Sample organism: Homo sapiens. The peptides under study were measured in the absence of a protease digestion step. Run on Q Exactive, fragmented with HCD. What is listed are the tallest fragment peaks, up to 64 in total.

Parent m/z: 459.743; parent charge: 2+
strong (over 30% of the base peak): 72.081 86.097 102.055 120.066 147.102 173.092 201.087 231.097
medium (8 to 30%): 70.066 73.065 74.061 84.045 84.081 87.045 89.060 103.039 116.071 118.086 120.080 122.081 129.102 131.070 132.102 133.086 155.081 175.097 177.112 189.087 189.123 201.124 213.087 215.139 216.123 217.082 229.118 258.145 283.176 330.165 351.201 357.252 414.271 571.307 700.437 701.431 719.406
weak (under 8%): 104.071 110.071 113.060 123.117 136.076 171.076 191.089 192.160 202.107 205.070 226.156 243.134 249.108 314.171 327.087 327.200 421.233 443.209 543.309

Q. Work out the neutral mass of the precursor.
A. From (m/z − 1.00728) × 2 we get 917.471 Da.

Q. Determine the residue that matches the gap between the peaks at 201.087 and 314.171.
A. The separation is 113.084, consistent with leucine or isoleucine (L/I) at residue mass 113.084.

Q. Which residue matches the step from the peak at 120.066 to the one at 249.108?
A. Measured gap 129.042 versus residue mass 129.043: a match to glutamate (E).

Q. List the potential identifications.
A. AEITGVVET
Posterior probability: 0.98

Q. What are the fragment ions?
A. 120.066 y1, 249.108 y2, 201.087 b2, 314.171 b3, 571.307 b6, 102.055 y1-H2O, 231.097 y2-H2O, 330.165 y3-H2O, 173.092 a2, 543.309 a6, 258.145 internal TGV, 72.081 immonium V, 74.061 immonium T, 84.045 immonium E-H2O, 86.097 immonium L/I

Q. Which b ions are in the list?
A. b2, b3 and b6.